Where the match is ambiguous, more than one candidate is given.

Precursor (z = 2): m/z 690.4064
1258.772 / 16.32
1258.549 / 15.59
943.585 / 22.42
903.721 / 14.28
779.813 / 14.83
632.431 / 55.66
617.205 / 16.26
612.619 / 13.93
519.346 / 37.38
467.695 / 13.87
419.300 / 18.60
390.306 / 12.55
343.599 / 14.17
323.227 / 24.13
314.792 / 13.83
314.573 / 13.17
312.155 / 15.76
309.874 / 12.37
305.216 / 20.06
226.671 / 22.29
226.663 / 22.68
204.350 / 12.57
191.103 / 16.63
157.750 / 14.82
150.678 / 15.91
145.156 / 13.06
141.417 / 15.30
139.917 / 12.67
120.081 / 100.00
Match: (tmtpro)-ITLPVDFVTA
Reliability: weak, 60%
Next best: other, weak, 40%
Interpreted peaks: 120.081 F immonium; 191.103 y2; 305.216 tag ion; 312.155 PVD internal; 390.306 a1; 519.346 b2; 632.431 b3; 943.585 b6

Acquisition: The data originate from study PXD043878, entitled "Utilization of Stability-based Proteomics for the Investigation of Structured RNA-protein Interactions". Taxon: Homo sapiens. Enzyme: trypsin. Spectra were acquired by HCD fragmentation; the instrument was Orbitrap Exploris 480.